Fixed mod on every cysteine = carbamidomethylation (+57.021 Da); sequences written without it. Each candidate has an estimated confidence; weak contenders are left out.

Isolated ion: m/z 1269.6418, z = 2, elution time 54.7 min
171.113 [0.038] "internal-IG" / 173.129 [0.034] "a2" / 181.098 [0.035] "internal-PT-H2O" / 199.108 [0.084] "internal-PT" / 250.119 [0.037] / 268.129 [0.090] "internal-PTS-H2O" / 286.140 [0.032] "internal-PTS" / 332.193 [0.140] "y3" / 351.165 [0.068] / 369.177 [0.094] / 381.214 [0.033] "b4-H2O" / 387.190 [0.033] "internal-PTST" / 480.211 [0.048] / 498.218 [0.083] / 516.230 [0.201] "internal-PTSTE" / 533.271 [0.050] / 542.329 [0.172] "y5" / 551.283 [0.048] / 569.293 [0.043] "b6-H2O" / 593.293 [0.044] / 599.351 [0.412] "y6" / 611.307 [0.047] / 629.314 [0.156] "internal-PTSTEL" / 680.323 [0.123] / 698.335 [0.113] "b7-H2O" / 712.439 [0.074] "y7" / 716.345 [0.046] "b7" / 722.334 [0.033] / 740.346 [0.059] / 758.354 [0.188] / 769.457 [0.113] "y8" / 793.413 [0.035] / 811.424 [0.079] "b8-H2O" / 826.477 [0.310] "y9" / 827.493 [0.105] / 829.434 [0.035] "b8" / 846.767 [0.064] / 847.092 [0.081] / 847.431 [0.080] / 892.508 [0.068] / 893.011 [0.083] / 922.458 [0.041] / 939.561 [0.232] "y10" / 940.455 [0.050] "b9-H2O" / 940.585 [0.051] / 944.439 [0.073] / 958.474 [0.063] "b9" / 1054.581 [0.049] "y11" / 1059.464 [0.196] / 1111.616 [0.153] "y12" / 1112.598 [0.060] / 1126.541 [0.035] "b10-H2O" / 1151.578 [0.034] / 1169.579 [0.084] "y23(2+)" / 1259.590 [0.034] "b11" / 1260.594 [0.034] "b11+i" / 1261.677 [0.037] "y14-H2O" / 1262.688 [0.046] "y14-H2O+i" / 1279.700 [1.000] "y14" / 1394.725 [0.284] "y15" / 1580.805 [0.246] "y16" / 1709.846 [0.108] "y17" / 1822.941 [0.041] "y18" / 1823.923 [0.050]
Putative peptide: SLPTSTELEWDPAGDIGGLGPLGQK
Confidence: 99%
Lower-ranked matches: -
Calculated mass: 2537.2649 Da; Protein match: Nesprin-4 (SYNE4, Q8N205); Precursor neutral mass: 2537.269 Da; Stretches of unproven order: S1-L2, P3-E7, P12-A13, P21-L22, G23-K25

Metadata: Taxonomy: Homo sapiens. Fragmentation was carried out by HCD.